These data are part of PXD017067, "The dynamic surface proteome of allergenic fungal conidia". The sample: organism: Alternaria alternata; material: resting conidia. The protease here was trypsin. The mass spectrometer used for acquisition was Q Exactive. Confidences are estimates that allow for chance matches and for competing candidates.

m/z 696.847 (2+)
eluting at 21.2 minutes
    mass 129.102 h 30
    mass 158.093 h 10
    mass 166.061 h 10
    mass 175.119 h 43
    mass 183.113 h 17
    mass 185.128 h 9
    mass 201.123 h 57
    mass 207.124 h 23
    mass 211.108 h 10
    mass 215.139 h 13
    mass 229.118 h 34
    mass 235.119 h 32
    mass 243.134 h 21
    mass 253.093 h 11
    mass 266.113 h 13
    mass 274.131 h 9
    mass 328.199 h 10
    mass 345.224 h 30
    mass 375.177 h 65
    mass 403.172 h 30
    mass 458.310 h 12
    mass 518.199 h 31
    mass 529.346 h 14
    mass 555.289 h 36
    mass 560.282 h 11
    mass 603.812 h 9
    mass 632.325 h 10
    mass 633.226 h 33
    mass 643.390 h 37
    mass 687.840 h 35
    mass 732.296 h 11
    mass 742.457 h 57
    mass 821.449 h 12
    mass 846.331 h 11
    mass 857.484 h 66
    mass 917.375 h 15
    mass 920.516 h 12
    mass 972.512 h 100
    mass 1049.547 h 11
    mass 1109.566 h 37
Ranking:
1) EGPHDDVNAIGIR, 99%
Modified residues: none | Share of listed intensity explained: 70% | Backbone bonds with an ion: 11 of 12 | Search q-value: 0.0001 | From protein: Elongation factor 2 (AA0117_g10212, A0A177DKK1) | Location: 358-370 | Neutral mass: 1391.679 Da | Termini: one end was not made by the enzyme
Fragment annotation: y(1) at 175.12 | y(3) at 345.22 | y(4) at 458.31 | y(5) at 529.35 | y(6) at 643.39 | y(7) at 742.46 | y(8) at 857.48 | y(9) at 972.51 | y(10) at 1109.57 | y(10)²⁺ at 555.29 | y(11)²⁺ at 603.81 | y(12)²⁺ at 632.33 | y(1)-NH3 at 158.09 | y(3)-NH3 at 328.20 | b(3)-H2O at 266.11 | b(4)-H2O at 403.17 | b(5)-H2O at 518.20 | b(6)-H2O at 633.23 | b(7)-H2O at 732.30 | b(8)-H2O at 846.33 | b(9)-H2O at 917.38 | parent-H2O²⁺ at 687.84 | int. AI at 185.13 | int. PH-CO at 207.12 | int. PH at 235.12 | int. HD at 253.09